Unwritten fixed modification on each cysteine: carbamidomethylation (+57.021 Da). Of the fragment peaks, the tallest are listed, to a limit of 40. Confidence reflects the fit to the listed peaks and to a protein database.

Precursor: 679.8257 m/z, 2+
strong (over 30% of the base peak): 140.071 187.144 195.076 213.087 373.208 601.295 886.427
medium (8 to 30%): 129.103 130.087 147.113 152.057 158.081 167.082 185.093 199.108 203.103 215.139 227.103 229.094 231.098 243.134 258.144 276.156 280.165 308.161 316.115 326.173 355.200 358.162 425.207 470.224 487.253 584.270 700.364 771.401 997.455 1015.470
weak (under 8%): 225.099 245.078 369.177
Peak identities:
147.113 y1
276.156 y2
373.208 y3
487.253 y4
601.295 y5
700.364 y6
771.401 y7
886.427 y8
1015.470 y9
231.098 b2
129.103 y1-H2O
130.087 y1-NH3
258.144 y2-H2O
355.200 y3-H2O
470.224 y4-NH3
584.270 y5-NH3
997.455 y9-H2O
213.087 b2-H2O
326.173 b3-H2O
203.103 a2
187.144 int TL-CO
199.108 int PE-CO
215.139 int TL
227.103 int PE
229.094 int NN
243.134 int LE
245.078 int ED
316.115 int EDA
358.162 int LED
Candidate sequences: {"ETLEDAVNNPEK": "secure, 99%"}
Theoretical neutral mass: 1357.6361 Da; Precursor error: +0.5 ppm; Backbone bonds with an ion: 10 of 11; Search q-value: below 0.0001; From protein: Autonomous glycyl radical cofactor (grcA, B4F057); Organism: Proteus mirabilis; Stretches of unproven order: E1-T2

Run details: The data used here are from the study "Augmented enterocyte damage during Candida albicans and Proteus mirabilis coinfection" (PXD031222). Species listed for the study: Candida albicans and Proteus mirabilis HI4320. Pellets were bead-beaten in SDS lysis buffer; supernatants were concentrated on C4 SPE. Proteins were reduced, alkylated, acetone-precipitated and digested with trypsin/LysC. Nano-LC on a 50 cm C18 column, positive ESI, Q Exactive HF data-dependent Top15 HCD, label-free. The sample: strain: HI4320; medium: KBM cell culture medium; treatment: none (unconditioned medium); time: 5 h. Digestion: trypsin. Source instrument: Q Exactive HF.